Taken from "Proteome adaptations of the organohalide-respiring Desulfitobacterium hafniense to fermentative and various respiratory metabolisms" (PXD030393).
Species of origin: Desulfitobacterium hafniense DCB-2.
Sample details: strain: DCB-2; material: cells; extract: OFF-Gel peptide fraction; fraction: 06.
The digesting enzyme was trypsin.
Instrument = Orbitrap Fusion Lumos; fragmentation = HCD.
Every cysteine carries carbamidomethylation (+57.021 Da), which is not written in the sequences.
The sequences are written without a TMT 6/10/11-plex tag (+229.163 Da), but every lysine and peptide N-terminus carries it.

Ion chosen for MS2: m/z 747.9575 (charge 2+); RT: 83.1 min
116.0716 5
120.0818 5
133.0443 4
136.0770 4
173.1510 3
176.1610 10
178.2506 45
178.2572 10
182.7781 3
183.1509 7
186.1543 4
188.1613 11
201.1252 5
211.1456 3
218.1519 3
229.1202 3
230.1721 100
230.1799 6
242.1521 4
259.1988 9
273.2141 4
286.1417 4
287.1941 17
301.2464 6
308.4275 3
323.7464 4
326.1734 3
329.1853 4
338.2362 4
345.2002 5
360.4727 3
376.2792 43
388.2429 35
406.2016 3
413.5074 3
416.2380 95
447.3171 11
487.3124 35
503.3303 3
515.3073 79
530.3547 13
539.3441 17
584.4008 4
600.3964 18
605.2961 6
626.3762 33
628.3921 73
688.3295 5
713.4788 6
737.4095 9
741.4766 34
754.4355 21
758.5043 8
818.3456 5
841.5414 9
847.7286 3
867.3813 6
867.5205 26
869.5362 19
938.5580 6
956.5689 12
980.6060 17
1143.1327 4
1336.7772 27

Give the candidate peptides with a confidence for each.
GEVILQSYK
How sure: 99%

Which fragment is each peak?
136.0770 is imm(Y) | 201.1252 is internal EV-CO | 229.1202 is internal EV | 230.1721 is tag ion | 242.1521 is internal LQ | 259.1988 is a1 | 287.1941 is b1 | 329.1853 is internal LQS | 376.2792 is y1 | 388.2429 is a2 | 416.2380 is b2 | 487.3124 is a3 | 515.3073 is b3 | 539.3441 is y2 | 600.3964 is a4 | 626.3762 is y3 | 628.3921 is b4 | 713.4788 is a5 | 737.4095 is y4-NH3 | 741.4766 is b5 | 754.4355 is y4 | 841.5414 is a6 | 867.5205 is y5 | 869.5362 is b6 | 938.5580 is b7-H2O | 956.5689 is b7 | 980.6060 is y6